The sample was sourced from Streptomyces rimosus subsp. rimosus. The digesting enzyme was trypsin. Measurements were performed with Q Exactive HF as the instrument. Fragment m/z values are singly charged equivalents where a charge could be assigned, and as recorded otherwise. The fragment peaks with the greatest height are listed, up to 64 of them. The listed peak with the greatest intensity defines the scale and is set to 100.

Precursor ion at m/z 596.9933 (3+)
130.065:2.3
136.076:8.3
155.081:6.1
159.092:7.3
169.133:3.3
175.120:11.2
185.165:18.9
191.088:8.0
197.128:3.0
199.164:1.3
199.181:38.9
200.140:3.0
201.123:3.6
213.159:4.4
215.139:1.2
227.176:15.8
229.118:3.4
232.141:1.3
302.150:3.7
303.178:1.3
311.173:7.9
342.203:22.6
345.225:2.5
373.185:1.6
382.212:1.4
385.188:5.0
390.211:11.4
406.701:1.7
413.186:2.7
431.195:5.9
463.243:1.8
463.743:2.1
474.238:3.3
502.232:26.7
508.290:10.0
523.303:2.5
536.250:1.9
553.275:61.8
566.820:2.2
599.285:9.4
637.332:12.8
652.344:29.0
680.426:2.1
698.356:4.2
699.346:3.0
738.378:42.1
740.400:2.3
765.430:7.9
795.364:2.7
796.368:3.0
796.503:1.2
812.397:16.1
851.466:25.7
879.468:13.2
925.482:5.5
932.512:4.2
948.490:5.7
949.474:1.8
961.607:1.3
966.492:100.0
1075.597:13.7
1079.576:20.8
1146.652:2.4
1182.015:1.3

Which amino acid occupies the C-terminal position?
R, arginine.

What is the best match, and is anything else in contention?
LVPGFEAPVNLVYSQR
Estimated confidence: secure

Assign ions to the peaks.
y4 at 553.275 | y5 at 652.344 | PGFEA internal at 502.232 | a2 at 185.165 | y9 at 1075.597 | y7 at 879.468 | y3 at 390.211 | y1 at 175.120 | PGFEAP internal at 599.285 | imm(Y) at 136.076 | y6 at 765.430 | PVN internal at 311.173 | PGFE internal at 431.195 | b2 at 213.159 | PGF internal at 302.150 | y4-NH3 at 536.250 | y3-NH3 at 373.185 | APVN internal at 382.212 | y2 at 303.178

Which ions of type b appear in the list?
b2.

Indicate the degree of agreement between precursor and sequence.
The m/z should be 596.9929 in theory, so the error is +0.6 ppm.

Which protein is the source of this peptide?
Glutamine synthetase (glnA3, A0ABY3Z7X3), residues 321 to 336.

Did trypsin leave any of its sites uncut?
The peptide contains none.